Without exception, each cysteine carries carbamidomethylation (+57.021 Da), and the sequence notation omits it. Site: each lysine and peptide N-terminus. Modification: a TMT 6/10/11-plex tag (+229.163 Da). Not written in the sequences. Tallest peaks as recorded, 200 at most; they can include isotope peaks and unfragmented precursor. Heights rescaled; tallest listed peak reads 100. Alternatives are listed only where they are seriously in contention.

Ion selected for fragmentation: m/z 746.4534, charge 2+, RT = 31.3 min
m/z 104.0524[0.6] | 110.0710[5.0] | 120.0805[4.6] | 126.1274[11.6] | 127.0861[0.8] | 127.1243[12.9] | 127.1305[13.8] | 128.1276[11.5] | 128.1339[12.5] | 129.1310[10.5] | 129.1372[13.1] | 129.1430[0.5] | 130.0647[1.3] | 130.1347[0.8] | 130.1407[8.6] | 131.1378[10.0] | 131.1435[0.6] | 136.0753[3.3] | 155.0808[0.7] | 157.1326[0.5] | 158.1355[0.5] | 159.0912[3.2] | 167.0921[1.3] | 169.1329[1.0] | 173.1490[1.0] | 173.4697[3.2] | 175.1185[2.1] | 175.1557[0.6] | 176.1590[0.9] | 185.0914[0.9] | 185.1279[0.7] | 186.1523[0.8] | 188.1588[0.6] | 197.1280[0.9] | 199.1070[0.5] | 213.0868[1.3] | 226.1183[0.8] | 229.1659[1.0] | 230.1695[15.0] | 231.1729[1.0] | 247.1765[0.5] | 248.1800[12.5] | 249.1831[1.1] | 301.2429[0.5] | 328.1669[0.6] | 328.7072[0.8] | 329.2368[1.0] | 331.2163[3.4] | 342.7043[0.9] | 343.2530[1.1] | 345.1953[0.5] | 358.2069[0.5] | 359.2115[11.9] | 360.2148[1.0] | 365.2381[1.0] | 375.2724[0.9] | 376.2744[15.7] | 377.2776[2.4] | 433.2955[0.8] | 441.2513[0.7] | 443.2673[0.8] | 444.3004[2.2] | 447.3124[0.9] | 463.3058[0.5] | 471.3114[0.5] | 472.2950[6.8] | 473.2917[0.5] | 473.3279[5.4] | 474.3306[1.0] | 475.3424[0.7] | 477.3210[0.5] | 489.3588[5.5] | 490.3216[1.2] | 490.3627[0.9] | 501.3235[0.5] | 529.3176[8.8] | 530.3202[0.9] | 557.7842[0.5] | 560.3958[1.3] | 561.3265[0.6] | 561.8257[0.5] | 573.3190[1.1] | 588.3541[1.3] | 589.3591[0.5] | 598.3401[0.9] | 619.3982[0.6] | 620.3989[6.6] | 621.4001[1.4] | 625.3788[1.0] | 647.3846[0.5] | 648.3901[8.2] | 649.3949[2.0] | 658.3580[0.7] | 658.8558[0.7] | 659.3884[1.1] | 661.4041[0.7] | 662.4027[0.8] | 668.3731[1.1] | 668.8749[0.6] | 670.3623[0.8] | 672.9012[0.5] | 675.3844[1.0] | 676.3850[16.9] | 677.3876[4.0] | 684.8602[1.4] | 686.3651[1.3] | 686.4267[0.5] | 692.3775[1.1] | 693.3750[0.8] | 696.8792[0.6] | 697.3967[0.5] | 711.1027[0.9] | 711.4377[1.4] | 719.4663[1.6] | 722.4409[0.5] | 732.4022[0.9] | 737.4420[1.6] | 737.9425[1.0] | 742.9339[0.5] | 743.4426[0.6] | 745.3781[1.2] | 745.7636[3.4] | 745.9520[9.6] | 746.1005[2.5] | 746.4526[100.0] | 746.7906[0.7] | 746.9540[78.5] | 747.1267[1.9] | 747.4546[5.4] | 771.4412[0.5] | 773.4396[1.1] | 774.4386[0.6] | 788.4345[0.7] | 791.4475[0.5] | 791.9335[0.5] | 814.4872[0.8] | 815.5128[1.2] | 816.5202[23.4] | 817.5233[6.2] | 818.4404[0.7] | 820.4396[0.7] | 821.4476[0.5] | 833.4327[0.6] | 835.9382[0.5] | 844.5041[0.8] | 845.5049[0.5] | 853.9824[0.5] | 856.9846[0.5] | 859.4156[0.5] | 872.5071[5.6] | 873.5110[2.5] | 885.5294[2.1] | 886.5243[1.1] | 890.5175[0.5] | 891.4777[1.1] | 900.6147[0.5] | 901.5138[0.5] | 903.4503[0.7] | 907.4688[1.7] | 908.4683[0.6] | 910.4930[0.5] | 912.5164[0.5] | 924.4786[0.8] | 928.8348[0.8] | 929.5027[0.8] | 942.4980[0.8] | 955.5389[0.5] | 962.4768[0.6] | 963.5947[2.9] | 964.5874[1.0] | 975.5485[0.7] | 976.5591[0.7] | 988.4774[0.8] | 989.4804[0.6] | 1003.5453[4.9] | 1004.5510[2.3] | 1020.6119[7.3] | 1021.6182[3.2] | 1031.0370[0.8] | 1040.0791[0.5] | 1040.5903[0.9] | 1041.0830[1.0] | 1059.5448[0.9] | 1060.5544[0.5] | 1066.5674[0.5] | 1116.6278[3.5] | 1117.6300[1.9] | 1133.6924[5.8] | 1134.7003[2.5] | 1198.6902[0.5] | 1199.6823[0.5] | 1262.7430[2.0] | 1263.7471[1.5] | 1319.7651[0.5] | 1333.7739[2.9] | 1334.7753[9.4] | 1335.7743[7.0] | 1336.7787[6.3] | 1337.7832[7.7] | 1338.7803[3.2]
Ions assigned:
y1 +K: 376.2744
y2 +I: 489.3588
y3 +M: 620.3989
y4 +V: 719.4663
y5 +P: 816.5202
y6 +F: 963.5947
y7 +G: 1020.6119
y8 +I: 1133.6924
b1 +E: 359.2115
b2 +I: 472.2950
b3 +G: 529.3176
b4 +F: 676.3850
b5 +P: 773.4396
b6 +V: 872.5071
b7 +M: 1003.5453
b8 +I: 1116.6278
a1: 331.2163
a2: 444.3004
a3: 501.3235
a4: 648.3901
a7: 975.5485
precursor-H2O++: 737.4420
precursor++: 746.4526
internal PV-CO: 169.1329
internal PV: 197.1280
internal PVM: 328.1669
internal PVMI: 441.2513
immonium M: 104.0524
immonium F: 120.0805
cleaved tag: 230.1695
reporter ion: 126.1274
reporter ion: 127.1243
reporter ion: 127.1305
reporter ion: 128.1276
reporter ion: 128.1339
reporter ion: 129.1310
reporter ion: 129.1372
reporter ion: 129.1430
reporter ion: 130.1347
reporter ion: 130.1407
reporter ion: 131.1378
reporter ion: 131.1435
cleaved tag iso1: 231.1729
b1 iso1: 360.2148
y1 iso1: 377.2776
y2 iso1: 490.3627
b3 iso1: 530.3202
y3 iso1: 621.4001
a4 iso1: 649.3949
b4 iso1: 677.3876
precursor-H2O++ iso1: 737.9425
precursor++ iso1: 746.9540
precursor++ iso2: 747.4546
b5 iso1: 774.4386
y5 iso1: 817.5233
b6 iso1: 873.5110
a7 iso1: 976.5591
b7 iso1: 1004.5510
y7 iso1: 1021.6182
b8 iso1: 1117.6300
y8 iso1: 1134.7003
First choice: EIGFPVMIK
ID confidence: 99%
Mods: only the fixed ones
Share of listed intensity explained: 73%
Bonds covered: 8 of 8
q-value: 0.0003
Organism: Chaetomium thermophilum
Stretches of unproven order: none

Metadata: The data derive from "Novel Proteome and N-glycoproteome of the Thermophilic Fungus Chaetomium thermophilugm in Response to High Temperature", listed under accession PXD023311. The sample was prepared from Thermochaetoides thermophila. Protein digestion was performed with trypsin. Spectra from Q Exactive Plus, fragmentation method HCD.